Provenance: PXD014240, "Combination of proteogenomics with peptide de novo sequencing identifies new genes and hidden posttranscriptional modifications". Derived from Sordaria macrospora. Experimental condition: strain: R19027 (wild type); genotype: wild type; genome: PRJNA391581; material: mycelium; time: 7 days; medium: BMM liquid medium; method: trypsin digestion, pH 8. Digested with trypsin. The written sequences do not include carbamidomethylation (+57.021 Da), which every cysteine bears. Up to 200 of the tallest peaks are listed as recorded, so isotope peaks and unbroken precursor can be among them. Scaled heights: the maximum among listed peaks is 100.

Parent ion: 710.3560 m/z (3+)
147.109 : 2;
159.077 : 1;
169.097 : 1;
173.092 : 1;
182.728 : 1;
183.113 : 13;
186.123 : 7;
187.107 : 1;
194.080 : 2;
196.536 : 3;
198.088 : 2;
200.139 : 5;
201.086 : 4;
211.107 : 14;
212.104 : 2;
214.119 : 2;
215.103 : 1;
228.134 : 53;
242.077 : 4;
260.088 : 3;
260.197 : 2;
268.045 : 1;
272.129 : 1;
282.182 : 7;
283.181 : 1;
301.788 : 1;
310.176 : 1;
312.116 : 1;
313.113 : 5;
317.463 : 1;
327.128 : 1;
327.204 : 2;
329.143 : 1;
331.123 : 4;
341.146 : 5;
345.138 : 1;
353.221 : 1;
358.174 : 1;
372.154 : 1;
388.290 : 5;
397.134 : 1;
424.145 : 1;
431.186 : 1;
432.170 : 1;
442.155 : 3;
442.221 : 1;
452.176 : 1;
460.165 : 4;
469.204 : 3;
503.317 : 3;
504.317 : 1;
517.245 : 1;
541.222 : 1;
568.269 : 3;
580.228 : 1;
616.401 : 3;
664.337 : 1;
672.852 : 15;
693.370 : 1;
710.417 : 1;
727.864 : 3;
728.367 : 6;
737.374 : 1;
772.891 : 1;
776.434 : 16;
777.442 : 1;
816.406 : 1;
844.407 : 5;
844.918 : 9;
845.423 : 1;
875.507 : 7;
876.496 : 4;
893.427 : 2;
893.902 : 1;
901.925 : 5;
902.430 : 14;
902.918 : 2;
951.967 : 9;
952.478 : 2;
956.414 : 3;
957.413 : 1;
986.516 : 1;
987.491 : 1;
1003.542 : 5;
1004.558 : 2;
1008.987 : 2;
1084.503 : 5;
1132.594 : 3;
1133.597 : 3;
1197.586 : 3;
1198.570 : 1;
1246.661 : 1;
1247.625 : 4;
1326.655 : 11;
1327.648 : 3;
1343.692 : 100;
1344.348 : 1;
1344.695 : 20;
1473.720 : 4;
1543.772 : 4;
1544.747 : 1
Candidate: LNVDGSAEPNEQVCLDKIK, almost certain
Mods: only the fixed ones
Chemical formula: C89H149N25O33S
Monoisotopic mass: 2128.0470 Da
Matched intensity: 69%
Cleavages seen: 14 of 18
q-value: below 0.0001
Protein's organism: Sordaria macrospora
Neutral mass: 2128.046 Da
Stretches of unproven order: L1-N2, G5-S6, A7-E8, I18-K19
Ion assignments: internal SA 159.077, internal AE-CO 173.092, internal NV-CO 186.123, internal VD-CO 187.107, a2 200.139, internal AE 201.086, b2-NH3 211.107, internal PN 212.104, internal NV 214.119, internal VD 215.103, b2 228.134, internal DGS-H2O 242.077, internal DGS 260.088, y2 260.197, b3-NH3 310.176, b3 327.204, internal NVD 329.143, internal DGSA 331.123, internal EPN 341.146, internal GSAE 345.138, y3 388.290, b4 442.221, internal PNEQ 469.204, y4 503.317, y4 13C 504.317, internal CLDK 517.245, b6-H2O 568.269, y5 616.401, y12-H2O²⁺ 727.864, y12-NH3²⁺ 728.367, y6 776.434, y6 13C 777.442, y15²⁺ 844.407, y7 875.507, y16-NH3²⁺ 893.427, y16²⁺ 901.925, y8-NH3 986.516, y8 1003.542, y9 1132.594, y9 13C 1133.597, y10 1246.661, y11-NH3 1326.655, y11-NH3 13C 1327.648, y11 1343.692, y11 13C 1344.695, y13 1543.772